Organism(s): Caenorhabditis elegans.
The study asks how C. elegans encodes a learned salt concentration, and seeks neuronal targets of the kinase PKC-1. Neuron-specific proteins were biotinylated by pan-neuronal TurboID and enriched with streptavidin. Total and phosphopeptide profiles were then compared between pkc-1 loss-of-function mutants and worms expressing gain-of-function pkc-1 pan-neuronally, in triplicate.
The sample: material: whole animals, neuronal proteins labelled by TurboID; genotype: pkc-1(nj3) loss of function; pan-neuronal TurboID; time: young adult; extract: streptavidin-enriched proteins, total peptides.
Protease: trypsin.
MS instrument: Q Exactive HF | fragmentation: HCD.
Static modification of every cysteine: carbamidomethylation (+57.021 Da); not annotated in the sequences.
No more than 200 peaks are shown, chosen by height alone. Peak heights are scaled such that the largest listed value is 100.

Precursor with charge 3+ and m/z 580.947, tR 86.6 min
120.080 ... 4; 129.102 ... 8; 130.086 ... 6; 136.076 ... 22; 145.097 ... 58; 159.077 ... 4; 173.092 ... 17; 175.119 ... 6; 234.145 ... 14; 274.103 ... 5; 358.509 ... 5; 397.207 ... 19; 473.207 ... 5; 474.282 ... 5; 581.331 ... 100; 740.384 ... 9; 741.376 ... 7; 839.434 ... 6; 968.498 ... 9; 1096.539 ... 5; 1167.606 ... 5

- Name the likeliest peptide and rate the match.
  1) TASGEQAQEVHEWIR [very strong, 99%]

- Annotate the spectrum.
  a2 = 145.097; internal AS = 159.077; b2 = 173.092; y1 = 175.119; internal SGE = 274.103; y3 = 474.282; y5 = 740.384; y7 = 968.498

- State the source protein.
  Triosephosphate isomerase (tpi-1, Q10657), residues 174 to 188.